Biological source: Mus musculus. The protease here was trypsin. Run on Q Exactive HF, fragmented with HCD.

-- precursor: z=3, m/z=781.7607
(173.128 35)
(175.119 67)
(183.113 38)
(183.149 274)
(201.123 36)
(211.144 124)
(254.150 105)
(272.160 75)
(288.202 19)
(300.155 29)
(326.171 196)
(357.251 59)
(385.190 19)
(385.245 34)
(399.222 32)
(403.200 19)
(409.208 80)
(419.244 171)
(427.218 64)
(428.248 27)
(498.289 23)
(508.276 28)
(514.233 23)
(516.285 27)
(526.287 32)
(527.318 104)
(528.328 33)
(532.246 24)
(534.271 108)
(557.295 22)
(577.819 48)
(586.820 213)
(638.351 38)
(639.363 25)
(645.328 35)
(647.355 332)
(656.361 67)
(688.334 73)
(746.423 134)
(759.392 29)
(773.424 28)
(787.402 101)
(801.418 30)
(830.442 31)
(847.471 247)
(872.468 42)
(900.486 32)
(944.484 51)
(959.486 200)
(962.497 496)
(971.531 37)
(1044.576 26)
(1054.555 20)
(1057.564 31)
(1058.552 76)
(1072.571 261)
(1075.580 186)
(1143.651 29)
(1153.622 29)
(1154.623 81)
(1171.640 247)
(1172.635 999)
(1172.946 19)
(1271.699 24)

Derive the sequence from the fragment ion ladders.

The precursor, m/z 781.7607 with charge state 3+, has neutral mass 2342.260 Da.

y ladder (C-terminus first), start = water + proton (19.018):
y1 175.119: +156.101 = R
y2 288.202: +113.083 = L/I
y3 419.244: +131.042 = M
y4 534.271: +115.027 = D
y5 647.355: +113.084 = L/I
y6 746.423: +99.068 = V
y7 847.471: +101.048 = T
y8 962.497: +115.026 = D
y9 1075.580: +113.083 = L/I
y10 1172.635: +97.055 = P
y11 1271.699: +99.064 = V
How far from the last y ion to MH+? 1071.57 = a gap (residues unknown)

In the b series, reading runs from the N-terminus and begins at a proton (1.007):
b2 201.123: +200.116 = perhaps L/I + S, or T + V (order unknown)
b3 272.160: +71.037 = A
b4 385.245: +113.085 = L/I
b5 516.285: +131.040 = M
b6 645.328: +129.043 = E
b7 773.424: +128.096 = K
b8 830.442: +57.018 = G
b9 959.486: +129.044 = E
b10 1072.571: +113.085 = L/I
b11 1171.640: +99.069 = V

These steps get as far as (200.116 Da)ALMEKGELVPLDTVLDMLR, leaving the gaps open. Mass does not tell L from I, so L stands for either.

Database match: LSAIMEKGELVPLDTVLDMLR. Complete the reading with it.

- LS: calculated 200.116, observed 200.116
Whole peptide: calculated 2342.259 Da, measured 2342.260.

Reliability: 99%
Peak annotations:
- a2, 173.128
- y1, 175.119
- b2-H2O, 183.113
- internal-PL-CO, 183.149
- b2, 201.123
- internal-PL, 211.144
- b3-H2O, 254.150
- b3, 272.160
- y2, 288.202
- internal-GEL, 300.155
- internal-PLD, 326.171
- a4, 357.251
- b4, 385.245
- internal-GELV, 399.222
- internal-SAIM, 403.200
- y3, 419.244
- internal-PLDT, 427.218
- internal-KGEL, 428.248
- b5, 516.285
- internal-PLDTV, 526.287
- y4, 534.271
- y10(2+), 586.820
- b6, 645.328
- y5, 647.355
- y6, 746.423
- b7, 773.424
- b8, 830.442
- y7, 847.471
- y8-H2O, 944.484
- b9, 959.486
- y8, 962.497
- a10, 1044.576
- b10-H2O, 1054.555
- y9-H2O, 1057.564
- y9-NH3, 1058.552
- b10, 1072.571
- y9, 1075.580
- a11, 1143.651
- b11-H2O, 1153.622
- b11-NH3, 1154.623
- b11, 1171.640
- y10, 1172.635
- y11, 1271.699